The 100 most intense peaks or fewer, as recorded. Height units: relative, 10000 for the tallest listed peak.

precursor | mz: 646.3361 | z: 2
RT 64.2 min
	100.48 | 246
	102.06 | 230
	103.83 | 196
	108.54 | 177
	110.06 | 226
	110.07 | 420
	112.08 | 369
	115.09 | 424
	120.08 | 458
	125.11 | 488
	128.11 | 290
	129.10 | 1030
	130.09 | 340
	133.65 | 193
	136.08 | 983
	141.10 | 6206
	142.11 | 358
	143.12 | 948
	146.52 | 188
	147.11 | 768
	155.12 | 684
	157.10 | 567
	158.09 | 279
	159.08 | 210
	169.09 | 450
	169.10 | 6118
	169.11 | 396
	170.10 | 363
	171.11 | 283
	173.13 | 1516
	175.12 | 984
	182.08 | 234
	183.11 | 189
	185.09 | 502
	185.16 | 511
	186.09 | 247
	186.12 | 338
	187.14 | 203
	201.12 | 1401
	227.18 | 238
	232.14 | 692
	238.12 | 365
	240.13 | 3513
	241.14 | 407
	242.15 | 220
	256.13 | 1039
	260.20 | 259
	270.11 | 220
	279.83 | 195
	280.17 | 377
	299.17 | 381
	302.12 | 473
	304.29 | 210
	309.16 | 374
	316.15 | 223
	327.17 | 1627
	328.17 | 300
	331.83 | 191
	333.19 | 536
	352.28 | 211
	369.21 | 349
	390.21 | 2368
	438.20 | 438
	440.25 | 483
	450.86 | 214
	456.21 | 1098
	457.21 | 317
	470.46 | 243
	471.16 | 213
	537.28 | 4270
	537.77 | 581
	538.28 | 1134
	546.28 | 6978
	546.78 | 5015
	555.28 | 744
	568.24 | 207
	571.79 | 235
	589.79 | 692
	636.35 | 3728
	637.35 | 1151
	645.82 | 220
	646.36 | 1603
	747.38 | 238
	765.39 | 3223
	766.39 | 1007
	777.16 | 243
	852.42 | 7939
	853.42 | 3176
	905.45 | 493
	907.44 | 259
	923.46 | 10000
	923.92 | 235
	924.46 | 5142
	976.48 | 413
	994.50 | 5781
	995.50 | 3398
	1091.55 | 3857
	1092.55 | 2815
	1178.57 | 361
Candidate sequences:
1. LSPAASEVFGTGR | 99%
PTMs: none
Formula: C56H90N16O19
Precursor error: +0.6 ppm
Intensity explained: 85%
Bonds covered: 12 of 12
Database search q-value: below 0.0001
Peaks accounted for: 175.12 [y1]; 232.14 [y2]; 333.19 [y3]; 390.21 [y4]; 537.28 [y5]; 636.35 [y6]; 765.39 [y7]; 852.42 [y8]; 923.46 [y9]; 994.50 [y10]; 1091.55 [y11]; 546.28 [y11(2+)]; 1178.57 [y12]; 589.79 [y12(2+)]; 201.12 [b2]; 369.21 [b4]; 440.25 [b5]; 158.09 [y1-NH3]; 747.38 [y7-H2O]; 905.45 [y9-H2O]; 976.48 [y10-H2O]; 183.11 [b2-H2O]; 280.17 [b3-H2O]; 173.13 [a2]; 141.10 [internal PA-CO]; 157.10 [internal SP-CO]; 159.08 [internal AS]; 169.10 [internal PA]; 185.09 [internal SP]; 238.12 [internal SPA-H2O]; 240.13 [internal PAA]; 256.13 [internal SPA]; 316.15 [internal SEV]; 327.17 [internal SPAA]; 456.21 [internal PAASE]; 555.28 [internal PAASEV]; 102.06 [immonium E]; 120.08 [immonium F]; 142.11 [internal PA-CO M+1]; 170.10 [internal PA M+1]; 241.14 [internal PAA M+1]; 328.17 [internal SPAA M+1]; 457.21 [internal PAASE M+1]; 538.28 [y5 M+1]; 546.78 [y11(2+) M+1]; 637.35 [y6 M+1]; 766.39 [y7 M+1]; 853.42 [y8 M+1]; 924.46 [y9 M+1]; 995.50 [y10 M+1]; 1092.55 [y11 M+1]

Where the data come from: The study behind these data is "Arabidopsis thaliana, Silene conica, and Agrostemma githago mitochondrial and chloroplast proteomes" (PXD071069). Recorded for this sample: organism: Arabidopsis thaliana; strain: Col-0; material: purified chloroplasts from rosette leaves; time: about 9 weeks after sowing; medium: potting mix, short day (10 h light); extract: PreOmics iST lysis, S-trap tryptic digest. Peptides were generated by digestion with trypsin. For these measurements the instrument was Q Exactive HF and fragmentation was done by HCD.